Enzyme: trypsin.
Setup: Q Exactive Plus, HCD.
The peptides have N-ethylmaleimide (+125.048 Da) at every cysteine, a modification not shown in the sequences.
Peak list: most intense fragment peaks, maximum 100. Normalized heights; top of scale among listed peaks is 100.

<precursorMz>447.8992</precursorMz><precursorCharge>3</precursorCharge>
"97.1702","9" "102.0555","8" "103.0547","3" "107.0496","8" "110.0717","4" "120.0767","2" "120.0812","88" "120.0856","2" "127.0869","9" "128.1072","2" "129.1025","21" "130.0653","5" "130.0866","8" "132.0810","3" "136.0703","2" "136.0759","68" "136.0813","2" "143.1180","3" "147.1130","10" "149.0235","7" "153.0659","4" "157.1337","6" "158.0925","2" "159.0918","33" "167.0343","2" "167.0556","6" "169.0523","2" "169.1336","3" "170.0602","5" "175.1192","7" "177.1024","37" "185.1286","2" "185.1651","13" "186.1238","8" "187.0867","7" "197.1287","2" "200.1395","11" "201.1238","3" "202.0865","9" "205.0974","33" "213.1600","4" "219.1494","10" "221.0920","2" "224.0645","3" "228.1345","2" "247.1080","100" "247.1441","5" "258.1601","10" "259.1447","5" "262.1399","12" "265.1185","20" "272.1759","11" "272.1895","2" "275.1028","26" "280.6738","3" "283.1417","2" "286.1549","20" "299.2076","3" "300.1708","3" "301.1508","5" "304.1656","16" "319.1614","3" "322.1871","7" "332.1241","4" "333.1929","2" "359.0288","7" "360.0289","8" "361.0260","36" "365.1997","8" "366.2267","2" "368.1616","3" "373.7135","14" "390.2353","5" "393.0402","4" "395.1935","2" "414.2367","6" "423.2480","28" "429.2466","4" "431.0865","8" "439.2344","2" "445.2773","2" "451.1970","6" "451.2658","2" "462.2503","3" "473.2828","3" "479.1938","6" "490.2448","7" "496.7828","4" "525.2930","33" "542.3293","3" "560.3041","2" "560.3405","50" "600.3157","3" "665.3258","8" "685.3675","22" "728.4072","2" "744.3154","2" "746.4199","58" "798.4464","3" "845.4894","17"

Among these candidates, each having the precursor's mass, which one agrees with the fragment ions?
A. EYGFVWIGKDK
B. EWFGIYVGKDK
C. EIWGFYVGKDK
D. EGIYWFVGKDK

A, which is EYGFVWIGKDK. Matched b and y ions stand at 11 for A, 3 for B, 3 for C and 3 for D.

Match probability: 99%
Annotated peaks:
a1: 102.0555
imm(F): 120.0812
y1-H2O: 129.1025
y1-NH3: 130.0866
imm(Y): 136.0759
y1: 147.1130
imm(W): 159.0918
int. GF-CO: 177.1024
int. GK: 186.1238
int. GF: 205.0974
int. FV-CO: 219.1494
int. YG: 221.0920
int. FV: 247.1441
int. VW-CO: 258.1601
y2: 262.1399
a2: 265.1185
int. WI-CO: 272.1759
b2-H2O: 275.1028
y5++: 280.6738
int. VW: 286.1549
int. IGK: 299.2076
int. WI: 300.1708
int. GKD: 301.1508
int. GFV: 304.1656
b3-H2O: 332.1241
y6-NH3++: 365.1997
int. YGF: 368.1616
y6++: 373.7135
y3: 390.2353
int. IGKD: 414.2367
y7++: 423.2480
y4-H2O: 429.2466
b4-H2O: 479.1938
int. GFVW: 490.2448
y8++: 496.7828
y9++: 525.2930
y5-H2O: 542.3293
y5: 560.3405
y6-H2O: 728.4072
y6: 746.4199
y7: 845.4894